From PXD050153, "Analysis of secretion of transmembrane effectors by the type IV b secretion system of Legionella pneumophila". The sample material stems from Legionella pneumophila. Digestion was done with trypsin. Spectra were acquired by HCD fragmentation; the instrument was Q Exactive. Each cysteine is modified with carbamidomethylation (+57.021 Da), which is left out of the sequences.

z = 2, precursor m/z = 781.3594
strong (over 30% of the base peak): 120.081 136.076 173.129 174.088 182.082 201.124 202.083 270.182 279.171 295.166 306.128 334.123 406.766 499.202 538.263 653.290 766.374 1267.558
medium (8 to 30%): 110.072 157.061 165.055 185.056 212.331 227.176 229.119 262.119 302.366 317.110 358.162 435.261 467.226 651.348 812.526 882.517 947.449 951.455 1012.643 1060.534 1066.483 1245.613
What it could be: {"NSDGQLDTHLADLY": 0.85}
Modifications: none | Elemental formula: C66H100N18O26 | Precursor error: -0.9 ppm | Matched intensity: 37% | Cleavages seen: 6 of 13 | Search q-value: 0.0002 | Peptide ends: one end was not made by the enzyme
Assignments: 110.072 = imm. H | 136.076 = imm. Y | 174.088 = a2 | 182.082 = y1 | 185.056 = b2-NH3 | 202.083 = b2 | 295.166 = y2 | 317.110 = b3 | 467.226 = int. LDTH | 947.449 = y8 | 1060.534 = y9 | 1245.613 = y11 | 1267.558 = b12